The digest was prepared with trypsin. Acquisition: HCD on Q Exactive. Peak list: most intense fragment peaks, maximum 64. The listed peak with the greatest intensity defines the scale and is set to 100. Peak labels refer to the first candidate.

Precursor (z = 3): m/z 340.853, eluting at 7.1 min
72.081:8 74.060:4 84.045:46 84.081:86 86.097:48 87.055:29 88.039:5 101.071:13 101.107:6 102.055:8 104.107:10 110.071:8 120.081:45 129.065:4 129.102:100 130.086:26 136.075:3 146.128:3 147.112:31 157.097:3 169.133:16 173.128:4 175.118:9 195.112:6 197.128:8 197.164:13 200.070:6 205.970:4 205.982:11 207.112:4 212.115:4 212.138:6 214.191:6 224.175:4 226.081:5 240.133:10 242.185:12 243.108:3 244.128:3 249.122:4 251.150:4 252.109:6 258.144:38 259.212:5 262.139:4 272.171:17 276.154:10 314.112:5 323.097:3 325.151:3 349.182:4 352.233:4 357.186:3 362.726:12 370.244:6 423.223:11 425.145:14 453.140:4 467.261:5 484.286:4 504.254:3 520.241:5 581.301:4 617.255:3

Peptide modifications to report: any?
The answer is no.

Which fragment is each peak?
147.112 → y1 +K
74.060 → y1^2
276.154 → y2 +E
423.223 → y3 +F
212.115 → y3^2
242.185 → b2 +KI
370.244 → b3 +Q
484.286 → b4 +N
129.102 → y1-H2O
130.086 → y1-NH3
258.144 → y2-H2O
520.241 → y4-NH3
224.175 → b2-H2O
352.233 → b3-H2O
467.261 → b4-NH3
581.301 → b5-NH3
101.107 → a1
214.191 → a2
84.045 → E-H2O immonium
84.081 → K-NH3 immonium
86.097 → L/I immonium
87.055 → N immonium
101.071 → Q immonium
102.055 → E immonium
120.081 → F immonium

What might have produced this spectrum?
#1 KIQNNFEK (prob. 0.99)